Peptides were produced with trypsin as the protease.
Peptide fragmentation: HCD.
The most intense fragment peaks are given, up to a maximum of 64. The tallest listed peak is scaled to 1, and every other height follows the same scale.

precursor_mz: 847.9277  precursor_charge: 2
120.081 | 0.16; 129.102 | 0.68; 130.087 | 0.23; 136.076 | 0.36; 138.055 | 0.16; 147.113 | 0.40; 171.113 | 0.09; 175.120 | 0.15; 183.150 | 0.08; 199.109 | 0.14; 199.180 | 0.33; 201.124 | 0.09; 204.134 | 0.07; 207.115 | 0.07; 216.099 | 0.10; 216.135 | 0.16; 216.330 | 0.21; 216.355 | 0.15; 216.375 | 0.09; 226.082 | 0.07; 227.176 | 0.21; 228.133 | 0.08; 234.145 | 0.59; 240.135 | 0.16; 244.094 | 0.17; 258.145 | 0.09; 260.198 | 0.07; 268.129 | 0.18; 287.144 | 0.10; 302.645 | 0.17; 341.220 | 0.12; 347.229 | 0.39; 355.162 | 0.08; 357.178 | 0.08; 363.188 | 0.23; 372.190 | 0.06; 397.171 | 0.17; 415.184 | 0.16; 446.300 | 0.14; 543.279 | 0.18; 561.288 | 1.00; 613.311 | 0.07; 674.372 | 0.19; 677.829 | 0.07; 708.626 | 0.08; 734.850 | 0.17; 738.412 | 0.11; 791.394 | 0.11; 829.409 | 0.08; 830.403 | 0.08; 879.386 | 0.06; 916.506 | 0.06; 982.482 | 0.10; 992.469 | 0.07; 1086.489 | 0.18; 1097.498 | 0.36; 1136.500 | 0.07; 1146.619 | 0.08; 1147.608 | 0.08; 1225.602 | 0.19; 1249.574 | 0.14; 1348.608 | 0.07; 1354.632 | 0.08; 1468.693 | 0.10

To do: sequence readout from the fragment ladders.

With a charge of 2+, the precursor at m/z 847.9277 amounts to 1693.841 Da as a neutral molecule.

Take water plus a proton (19.018) as the start and read the y series from the C-terminus:
y1 147.113: +128.095 = K
y2 234.145: +87.032 = S
y3 347.229: +113.084 = L/I
y4 446.300: +99.071 = V
y6 738.412: +292.112 = maybe E + Y; order not shown
y8 982.482: +244.070 = maybe D + E, or M(+15.99) + P; order not shown
y9 1097.498: +115.016 = D
y10 1225.602: +128.104 = K
y11 1354.632: +129.030 = E
y12 1468.693: +114.061 = N
Remainder from the last y ion to MH+: 226.16 = possibly L/I + L/I

b-ion series, N-terminus onward, starting at 1.007 (a proton):
b2 227.176: +226.169 = possibly L/I + L/I
b3 341.220: +114.044 = N
b? 1086.489: +745.269 = a gap of unknown composition
b? 1348.608: +262.119 = maybe V + Y; order not shown
The whole peptide (MH+ - H2O) lies 328.23 above the last b ion, matching a gap of unknown composition

b 1086.489 plus y 738.412 differs from the neutral mass plus two protons by 129.05 = E
b 1086.489 plus y 446.300 differs from the neutral mass plus two protons by 163.07 = Y

These steps get as far as (226.169 Da)NEKD(244.070 Da)EYVLSK, leaving the gaps open. L is written for L/I.

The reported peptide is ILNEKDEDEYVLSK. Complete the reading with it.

226.169 Da is IL, whose residues add up to 226.168.
244.070 Da is ED, whose residues add up to 244.070.
Calculated mass 1693.841 Da; observed 1693.841 Da.

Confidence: firm
Ions assigned: 147.113 (y1) | 234.145 (y2) | 347.229 (y3) | 446.300 (y4) | 738.412 (y6) | 982.482 (y8) | 1097.498 (y9) | 1225.602 (y10) | 613.311 (y10++) | 1354.632 (y11) | 677.829 (y11++) | 1468.693 (y12) | 734.850 (y12++) | 791.394 (y13++) | 227.176 (b2) | 341.220 (b3) | 1086.489 (b9) | 1249.574 (b10) | 1348.608 (b11) | 129.102 (y1-H2O) | 130.087 (y1-NH3) | 216.135 (y2-H2O) | 199.180 (a2) | 201.124 (int(LS)) | 216.099 (int(NE-CO)) | 226.082 (int(NE-H2O)) | 240.135 (int(EK-H2O)) | 244.094 (int(NE)) | 258.145 (int(EK)) | 357.178 (int(LNE)) | 372.190 (int(NEK)) | 136.076 (Imm-Y)